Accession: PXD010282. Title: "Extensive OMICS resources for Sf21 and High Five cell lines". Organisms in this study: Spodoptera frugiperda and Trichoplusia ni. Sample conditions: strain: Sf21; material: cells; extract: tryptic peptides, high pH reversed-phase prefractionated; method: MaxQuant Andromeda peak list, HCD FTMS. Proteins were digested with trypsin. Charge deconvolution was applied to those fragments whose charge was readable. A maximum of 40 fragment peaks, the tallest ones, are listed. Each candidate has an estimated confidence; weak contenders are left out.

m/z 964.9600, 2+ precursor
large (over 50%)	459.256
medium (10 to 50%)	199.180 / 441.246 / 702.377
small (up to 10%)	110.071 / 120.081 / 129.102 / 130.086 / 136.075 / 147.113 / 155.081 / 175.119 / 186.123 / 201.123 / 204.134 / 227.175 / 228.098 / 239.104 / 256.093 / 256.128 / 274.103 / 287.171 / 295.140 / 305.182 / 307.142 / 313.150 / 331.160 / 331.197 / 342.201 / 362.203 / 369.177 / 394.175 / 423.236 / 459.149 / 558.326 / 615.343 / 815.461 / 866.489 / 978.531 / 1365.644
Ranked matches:
1. LLDGTSGC(+57.02)M(+15.99)YISGVPGTGK (prob. 99%)
Modified residues: carbamidomethylation on C8 and oxidation on M9 | Molecular formula: C81H133N21O29S2 | Monoisotopic mass: 1927.9019 Da | Error: +1.8 ppm | Matched intensity: 85% | Bond coverage: 12 of 18 | Residues the ladder does not order: G4-M9
Labelled peaks: 129.102 y1-H2O | 130.086 y1-NH3 | 136.075 Y immonium | 147.113 y1 | 155.081 internal-PG | 186.123 y2-H2O | 199.180 a2 | 201.123 internal-IS | 204.134 y2 | 227.175 b2 | 256.093 internal-DGT-H2O | 256.128 internal-PGT | 274.103 internal-DGT | 287.171 y3-H2O | 305.182 y3 | 313.150 internal-PGTG | 342.201 b3 | 362.203 y4 | 441.246 y5-H2O | 459.256 y5 | 558.326 y6 | 615.343 y7 | 702.377 y8 | 815.461 y9 | 978.531 y10 | 1365.644 y14-CH4SO